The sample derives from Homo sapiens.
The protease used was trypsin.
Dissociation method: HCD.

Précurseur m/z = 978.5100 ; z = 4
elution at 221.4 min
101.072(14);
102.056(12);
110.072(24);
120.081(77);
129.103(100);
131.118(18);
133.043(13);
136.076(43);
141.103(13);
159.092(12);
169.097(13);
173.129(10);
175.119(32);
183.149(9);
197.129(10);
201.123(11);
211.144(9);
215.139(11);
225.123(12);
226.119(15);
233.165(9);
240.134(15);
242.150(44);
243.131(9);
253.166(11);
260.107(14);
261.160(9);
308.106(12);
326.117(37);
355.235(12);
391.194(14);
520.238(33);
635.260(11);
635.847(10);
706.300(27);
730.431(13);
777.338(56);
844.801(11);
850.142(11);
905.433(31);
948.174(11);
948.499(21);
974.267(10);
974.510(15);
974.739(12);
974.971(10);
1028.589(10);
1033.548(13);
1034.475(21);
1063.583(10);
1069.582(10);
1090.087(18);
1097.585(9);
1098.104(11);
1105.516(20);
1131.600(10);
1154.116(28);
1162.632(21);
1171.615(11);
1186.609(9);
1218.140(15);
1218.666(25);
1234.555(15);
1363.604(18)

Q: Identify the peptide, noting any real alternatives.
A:
* IQLVEEELDRAQERLATALQKLEEAEKAADESER, high

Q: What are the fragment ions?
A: imm. Q at 101.072; imm. E at 102.056; y_1 at 175.119; b_2-NH3 at 225.123; b_2 at 242.150; b_3 at 355.235; y_3 at 391.194; y_4 at 520.238; y_5 at 635.260; y_6 at 706.300; y_7 at 777.338; b_22+++ at 850.142; y_8 at 905.433; b_18++ at 1033.548; y_9 at 1034.475; b_19++ at 1090.087; y_10 at 1105.516; b_20++ at 1154.116; y_11 at 1234.555; y_12 at 1363.604

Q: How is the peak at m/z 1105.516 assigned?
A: m/z 1105.516 corresponds to y_10, i.e. the last 10 residues (AEKAADESER), charge 1+.

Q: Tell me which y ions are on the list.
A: y1, y3, y4, y5, y6, y7, y8, y9, y10, y11 and y12.

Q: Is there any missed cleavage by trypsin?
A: The peptide has 4, after R10, R14, K21 and K27.